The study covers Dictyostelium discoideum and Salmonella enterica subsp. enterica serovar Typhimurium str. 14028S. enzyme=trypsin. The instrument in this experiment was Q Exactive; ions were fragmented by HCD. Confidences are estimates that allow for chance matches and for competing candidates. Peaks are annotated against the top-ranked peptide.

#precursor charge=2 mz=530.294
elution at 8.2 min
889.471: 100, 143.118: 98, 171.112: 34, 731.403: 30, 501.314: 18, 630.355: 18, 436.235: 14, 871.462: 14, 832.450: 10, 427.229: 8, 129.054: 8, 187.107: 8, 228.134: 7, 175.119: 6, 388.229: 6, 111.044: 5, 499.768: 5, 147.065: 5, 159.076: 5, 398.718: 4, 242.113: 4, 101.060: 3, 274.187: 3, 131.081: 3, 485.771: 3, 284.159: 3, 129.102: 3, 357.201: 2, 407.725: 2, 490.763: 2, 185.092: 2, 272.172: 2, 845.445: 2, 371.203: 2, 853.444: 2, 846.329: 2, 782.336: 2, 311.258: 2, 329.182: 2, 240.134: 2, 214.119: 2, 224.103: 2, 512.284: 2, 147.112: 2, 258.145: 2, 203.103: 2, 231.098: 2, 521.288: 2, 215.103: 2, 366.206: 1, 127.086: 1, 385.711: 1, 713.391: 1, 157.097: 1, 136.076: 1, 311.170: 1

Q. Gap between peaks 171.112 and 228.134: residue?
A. A residue mass of 57.021, that of glycine (G), matches the observed gap of 57.022.

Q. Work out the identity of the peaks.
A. y1 = 175.119 | y2 = 274.187 | y3 = 388.229 | y4 = 501.314 | y5 = 630.355 | y6 = 731.403 | y6 2+ = 366.206 | y7 = 832.450 | y8 = 889.471 | b2 = 171.112 | b3 = 228.134 | b4 = 329.182 | y3-NH3 = 371.203 | y6-H2O = 713.391 | y6-H2O 2+ = 357.201 | y7-H2O 2+ = 407.725 | y8-H2O = 871.462 | y8-H2O 2+ = 436.235 | y9-H2O 2+ = 485.771 | b4-H2O = 311.170 | a2 = 143.118 | precursor-H2O 2+ = 521.288 | int. VG-CO = 129.102 | int. GT-CO = 131.081 | int. VG = 157.097 | int. GT = 159.076 | int. TT-H2O = 185.092 | int. TT = 203.103 | int. NV = 214.119 | int. TE = 231.098 | int. VGT-H2O = 240.134 | int. VGT = 258.145

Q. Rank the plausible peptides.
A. AVGTTELNVR
Match probability: 99%